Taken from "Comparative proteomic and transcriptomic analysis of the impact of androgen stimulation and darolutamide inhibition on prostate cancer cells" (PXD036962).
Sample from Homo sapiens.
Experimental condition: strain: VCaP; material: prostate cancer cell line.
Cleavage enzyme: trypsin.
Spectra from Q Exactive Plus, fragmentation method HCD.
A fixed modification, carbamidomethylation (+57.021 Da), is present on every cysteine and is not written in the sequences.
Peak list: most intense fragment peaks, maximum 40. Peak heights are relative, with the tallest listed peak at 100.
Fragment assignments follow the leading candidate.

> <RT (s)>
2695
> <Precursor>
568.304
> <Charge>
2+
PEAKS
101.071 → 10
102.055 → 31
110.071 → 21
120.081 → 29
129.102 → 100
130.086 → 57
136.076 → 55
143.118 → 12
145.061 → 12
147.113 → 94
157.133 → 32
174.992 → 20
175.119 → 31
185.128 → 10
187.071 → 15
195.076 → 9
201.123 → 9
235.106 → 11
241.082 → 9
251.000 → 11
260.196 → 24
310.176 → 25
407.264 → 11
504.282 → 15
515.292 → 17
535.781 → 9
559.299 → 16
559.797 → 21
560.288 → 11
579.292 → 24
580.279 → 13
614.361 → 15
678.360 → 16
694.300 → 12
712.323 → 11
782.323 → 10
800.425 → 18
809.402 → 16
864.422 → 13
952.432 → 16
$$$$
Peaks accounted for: 147.113 y1 +K, 260.196 y2 +L, 407.264 y3 +F, 504.282 y8^2, 129.102 y1-H2O, 130.086 y1-NH3, 241.082 b2-NH3, 712.323 b6-NH3, 101.071 a1, 559.299 parent-H2O^2, 559.797 parent-NH3^2, 102.055 immonium E, 120.081 immonium F
Match: QEDDKLFLK
Conf.: very strong
Alternative assignments: none close
Formula: C51H82N12O17
Calculated mass: 1134.5921 Da
Explained intensity: 48%
Bond coverage: 4 of 8
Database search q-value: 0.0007
Species: Homo sapiens